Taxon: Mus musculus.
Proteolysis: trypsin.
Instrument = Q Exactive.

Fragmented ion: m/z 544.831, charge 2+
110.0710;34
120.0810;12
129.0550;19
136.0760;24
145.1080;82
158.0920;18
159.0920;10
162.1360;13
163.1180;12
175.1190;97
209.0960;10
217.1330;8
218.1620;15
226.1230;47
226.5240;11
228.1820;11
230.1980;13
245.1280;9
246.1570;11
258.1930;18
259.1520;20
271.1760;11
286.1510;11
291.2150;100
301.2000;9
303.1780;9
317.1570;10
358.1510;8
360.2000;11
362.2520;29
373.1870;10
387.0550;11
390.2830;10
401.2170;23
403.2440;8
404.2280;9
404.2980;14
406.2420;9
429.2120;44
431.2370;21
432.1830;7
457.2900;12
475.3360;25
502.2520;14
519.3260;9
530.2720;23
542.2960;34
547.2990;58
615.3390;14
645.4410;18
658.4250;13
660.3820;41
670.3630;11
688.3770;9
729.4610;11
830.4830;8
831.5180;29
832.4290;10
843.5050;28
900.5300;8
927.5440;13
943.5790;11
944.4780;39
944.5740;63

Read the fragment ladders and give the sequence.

The precursor, m/z 544.831 with charge state 2+, has neutral mass 1087.647 Da.

y-ion series, C-terminus onward, starting at 19.018 (water plus a proton):
y1 175.1190: +156.1012 = R
y? 658.4250: +483.3060 = an open gap
y? 729.4610: +71.0360 = A
y? 843.5050: +114.0440 = N
The last y ion falls 245.15 short of MH+, which corresponds to T with the terminal +144.10

b-ion ladder, read starting at the N-terminus, from a single proton (1.007):
b1 246.1570: +245.1497 = T with the terminal +144.10
b2 360.2000: +114.0430 = N
b3 431.2370: +71.0370 = A
b? 688.3770: +257.1400 = a gap that could be R + T
(MH+ - H2O) less the final b ion: 382.27 = an open gap

b 688.3770 plus y 175.1190 differs from the neutral mass plus two protons by 226.17 = tentatively L/I + L/I

That gives [+144.1021]-TNA<gap 257.1400><gap 226.17>R; these steps do not settle the rest.

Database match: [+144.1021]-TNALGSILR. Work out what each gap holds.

LGS accounts for the 257.1400 gap (calc. 257.138).
IL accounts for the 226.17 gap (calc. 226.168).
Whole peptide: calculated 1087.647 Da, measured 1087.647.

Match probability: 0.99
Assigned peaks:
- 145.1080: intact tag
- 158.0920: y1-NH3
- 175.1190: y1
- 218.1620: a1
- 246.1570: b1
- 271.1760: y2-NH3
- 360.2000: b2
- 403.2440: a3
- 431.2370: b3
- 658.4250: y6
- 660.3820: a6
- 670.3630: b6-H2O
- 688.3770: b6
- 729.4610: y7
- 843.5050: y8